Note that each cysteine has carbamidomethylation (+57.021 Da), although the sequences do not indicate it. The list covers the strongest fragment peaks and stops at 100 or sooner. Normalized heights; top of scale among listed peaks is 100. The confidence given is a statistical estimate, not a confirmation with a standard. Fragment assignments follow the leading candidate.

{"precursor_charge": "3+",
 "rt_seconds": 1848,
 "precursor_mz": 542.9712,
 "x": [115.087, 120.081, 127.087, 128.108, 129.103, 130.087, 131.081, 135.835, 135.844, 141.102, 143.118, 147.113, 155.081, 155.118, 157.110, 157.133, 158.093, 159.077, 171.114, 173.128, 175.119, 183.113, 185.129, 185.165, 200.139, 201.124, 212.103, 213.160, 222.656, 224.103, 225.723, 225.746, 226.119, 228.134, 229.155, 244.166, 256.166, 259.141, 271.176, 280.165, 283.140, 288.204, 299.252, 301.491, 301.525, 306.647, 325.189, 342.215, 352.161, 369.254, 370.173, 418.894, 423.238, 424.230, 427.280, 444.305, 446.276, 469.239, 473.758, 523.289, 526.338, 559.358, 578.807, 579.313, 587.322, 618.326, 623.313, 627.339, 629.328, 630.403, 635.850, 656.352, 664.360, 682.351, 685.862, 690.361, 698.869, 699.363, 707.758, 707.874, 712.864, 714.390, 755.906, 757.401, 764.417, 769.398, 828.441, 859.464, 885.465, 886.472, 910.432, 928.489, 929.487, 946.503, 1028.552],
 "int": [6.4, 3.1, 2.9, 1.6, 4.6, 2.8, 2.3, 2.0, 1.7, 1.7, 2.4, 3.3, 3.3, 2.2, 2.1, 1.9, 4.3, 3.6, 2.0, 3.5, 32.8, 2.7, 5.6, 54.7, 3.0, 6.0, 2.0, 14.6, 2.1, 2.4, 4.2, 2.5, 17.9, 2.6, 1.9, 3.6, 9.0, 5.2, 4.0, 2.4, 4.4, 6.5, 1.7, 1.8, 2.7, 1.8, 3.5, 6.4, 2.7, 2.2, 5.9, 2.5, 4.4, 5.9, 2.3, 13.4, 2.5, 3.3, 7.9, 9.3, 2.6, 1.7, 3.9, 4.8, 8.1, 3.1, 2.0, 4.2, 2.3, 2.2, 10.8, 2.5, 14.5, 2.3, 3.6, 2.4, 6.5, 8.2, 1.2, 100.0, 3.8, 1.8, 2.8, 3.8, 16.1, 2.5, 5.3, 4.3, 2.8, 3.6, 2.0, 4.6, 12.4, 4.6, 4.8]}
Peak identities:
175.119  y1 +R
288.204  y2 +L
444.305  y3 +R
222.656  y3++
280.165  y4++ +D
423.238  y7++ +ATN
946.503  y8 +T
473.758  y8++
523.289  y9++ +V
587.322  y10++ +Q
635.850  y11++ +P
664.360  y12++ +G
707.874  y13++ +S
764.417  y14++ +L
213.160  b2 +VL
157.110  y1-H2O
158.093  y1-NH3
271.176  y2-NH3
427.280  y3-NH3
656.352  y5-NH3
757.401  y6-NH3
828.441  y7-NH3
928.489  y8-H2O
929.487  y8-NH3
1028.552  y9-NH3
578.807  y10-NH3++
627.339  y11-NH3++
698.869  y13-H2O++
699.363  y13-NH3++
755.906  y14-NH3++
185.165  a2
127.087  GP-CO internal
155.081  GP internal
173.128  LS-CO internal
183.113  LS-H2O internal
200.139  QV-CO internal
201.124  LS internal
226.119  PQ internal
228.134  QV internal
283.140  GPQ internal
325.189  PQV internal
370.173  SGPQ internal
579.313  y10-NH3++ M+1
Potential peptides:
  VLSGPQVTATNDRLR (confident)
Chemical formula: C68H119N23O23 | Matched intensity: 74% | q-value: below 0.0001 | Residues whose order the peaks leave open: A9-N11

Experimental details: Sample: Streptomyces peucetius subsp. caesius. The protease here was trypsin. Measured on Q Exactive HF (HCD).